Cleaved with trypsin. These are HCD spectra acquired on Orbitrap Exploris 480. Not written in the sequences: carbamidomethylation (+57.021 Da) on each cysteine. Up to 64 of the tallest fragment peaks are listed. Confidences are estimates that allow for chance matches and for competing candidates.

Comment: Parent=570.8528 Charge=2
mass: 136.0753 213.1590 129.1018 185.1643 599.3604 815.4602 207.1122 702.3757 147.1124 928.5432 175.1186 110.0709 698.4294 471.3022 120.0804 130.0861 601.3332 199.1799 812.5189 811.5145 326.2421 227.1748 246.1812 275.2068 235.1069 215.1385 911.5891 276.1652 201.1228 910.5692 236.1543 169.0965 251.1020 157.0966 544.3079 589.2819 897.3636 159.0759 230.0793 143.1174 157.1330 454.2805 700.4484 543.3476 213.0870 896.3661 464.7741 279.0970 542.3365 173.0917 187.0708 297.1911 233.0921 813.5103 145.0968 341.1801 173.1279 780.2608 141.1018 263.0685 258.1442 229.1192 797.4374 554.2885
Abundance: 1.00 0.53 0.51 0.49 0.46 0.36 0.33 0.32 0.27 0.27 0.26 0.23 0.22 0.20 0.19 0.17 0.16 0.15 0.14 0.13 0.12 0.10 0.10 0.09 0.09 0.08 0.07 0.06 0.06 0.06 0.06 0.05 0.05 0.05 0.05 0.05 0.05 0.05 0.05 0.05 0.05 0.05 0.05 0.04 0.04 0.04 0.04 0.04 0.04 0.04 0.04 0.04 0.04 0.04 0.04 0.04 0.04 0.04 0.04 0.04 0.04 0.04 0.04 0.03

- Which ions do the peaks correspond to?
  147.1124 [y1 +K], 275.2068 [y2 +K], 544.3079 [y5 +GPD], 601.3332 [y6 +G], 702.3757 [y7 +T], 815.4602 [y8 +L], 928.5432 [y9 +I], 464.7741 [y9²⁺], 213.1590 [b2 +VL], 326.2421 [b3 +I], 129.1018 [y1-H2O], 130.0861 [y1-NH3], 185.1643 [a2], 341.1801 [int PDK]

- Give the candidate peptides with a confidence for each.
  {"VLILTGGPDKK": "99%"}